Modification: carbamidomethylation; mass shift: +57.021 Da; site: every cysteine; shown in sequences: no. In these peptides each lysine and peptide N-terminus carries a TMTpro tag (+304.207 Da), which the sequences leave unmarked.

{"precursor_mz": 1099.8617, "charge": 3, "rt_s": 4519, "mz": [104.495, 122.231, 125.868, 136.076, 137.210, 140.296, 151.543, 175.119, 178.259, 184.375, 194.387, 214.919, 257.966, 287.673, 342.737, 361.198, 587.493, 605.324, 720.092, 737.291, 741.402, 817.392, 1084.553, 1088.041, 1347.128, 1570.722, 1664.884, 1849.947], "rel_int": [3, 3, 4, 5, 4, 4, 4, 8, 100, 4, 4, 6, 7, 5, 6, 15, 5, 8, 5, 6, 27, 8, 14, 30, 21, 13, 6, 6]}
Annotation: y1 +R at 175.119 | y2 +W at 361.198 | y8 at 817.392 | y11 +PAV at 1084.553 | y15^2 at 741.402 | y21^2 at 1088.041 | y26^2 at 1347.128 | b4 at 605.324 | Imm-Y at 136.076
Match: GAGDSGCVDAYALCDALGRPAVGVGGGEWR 60%
Precursor neutral mass: 3296.563 Da

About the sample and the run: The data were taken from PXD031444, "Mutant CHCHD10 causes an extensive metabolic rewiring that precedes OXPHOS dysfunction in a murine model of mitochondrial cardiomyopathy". The sample derives from Mus musculus. Sample details: material: heart. Cleavage enzyme: trypsin. Spectra from Orbitrap Fusion Lumos, fragmentation method HCD.